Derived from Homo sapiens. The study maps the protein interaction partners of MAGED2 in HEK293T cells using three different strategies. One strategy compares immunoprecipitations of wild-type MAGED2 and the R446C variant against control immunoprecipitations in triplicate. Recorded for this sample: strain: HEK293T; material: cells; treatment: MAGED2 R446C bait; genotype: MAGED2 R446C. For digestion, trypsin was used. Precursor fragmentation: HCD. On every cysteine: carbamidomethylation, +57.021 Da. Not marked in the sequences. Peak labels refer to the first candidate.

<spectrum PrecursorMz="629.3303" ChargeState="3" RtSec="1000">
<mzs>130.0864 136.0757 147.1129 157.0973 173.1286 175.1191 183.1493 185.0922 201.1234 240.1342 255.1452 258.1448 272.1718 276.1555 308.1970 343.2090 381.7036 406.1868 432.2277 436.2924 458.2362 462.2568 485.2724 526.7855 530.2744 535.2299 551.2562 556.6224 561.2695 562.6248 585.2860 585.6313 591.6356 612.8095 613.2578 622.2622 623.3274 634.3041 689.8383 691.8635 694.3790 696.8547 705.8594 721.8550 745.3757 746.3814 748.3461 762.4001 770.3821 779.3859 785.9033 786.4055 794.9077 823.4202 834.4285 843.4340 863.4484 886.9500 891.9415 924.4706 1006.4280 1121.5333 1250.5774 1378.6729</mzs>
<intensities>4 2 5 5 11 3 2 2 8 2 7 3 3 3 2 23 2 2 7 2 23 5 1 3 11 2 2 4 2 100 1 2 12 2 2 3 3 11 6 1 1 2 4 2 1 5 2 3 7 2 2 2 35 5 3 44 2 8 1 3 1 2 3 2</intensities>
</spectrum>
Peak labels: 147.1129 is y1 +K; 276.1555 is y2 +E; 462.2568 is y4 +SV; 634.3041 is y6 +GD; 762.4001 is y7 +K; 381.7036 is y7^2+; 863.4484 is y8 +T; 432.2277 is y8^2+; 1121.5333 is y10 +EE; 561.2695 is y10^2+; 1250.5774 is y11 +E; 1378.6729 is y12 +K; 689.8383 is y12^2+; 746.3814 is y13^2+ +I; 794.9077 is y14^2+ +P; 530.2744 is y14^3+; 843.4340 is y15^2+ +P; 562.6248 is y15^3+; 886.9500 is y16^2+ +S; 591.6356 is y16^3+; 201.1234 is b2 +IS; 130.0864 is y1-NH3; 258.1448 is y2-H2O; 745.3757 is y7-NH3; 785.9033 is y14-H2O^2+; 834.4285 is y15-H2O^2+; 173.1286 is a2; 623.3274 is precursor-H2O^3+; 157.0973 is internal SP-CO; 185.0922 is internal SP; 308.1970 is internal PPI; 436.2924 is internal PPIK; 694.3790 is internal PPIKEE; 786.4055 is y14-H2O^2+ 13C
Peptide candidates:
#1 ISPPIKEEETKGDSVEK - 99%
Mods: none
Formula: C81H136N20O31
Calculated mass: 1884.9680 Da
Precursor error: +0.5 ppm
Explained intensity: 73%
Cleavages seen: 13 of 16
Source protein: Zinc finger CCCH domain-containing protein 14 (ZC3H14, Q6PJT7)
Position in protein: 408-424
Residues the ladder does not order: G12-D13, S14-V15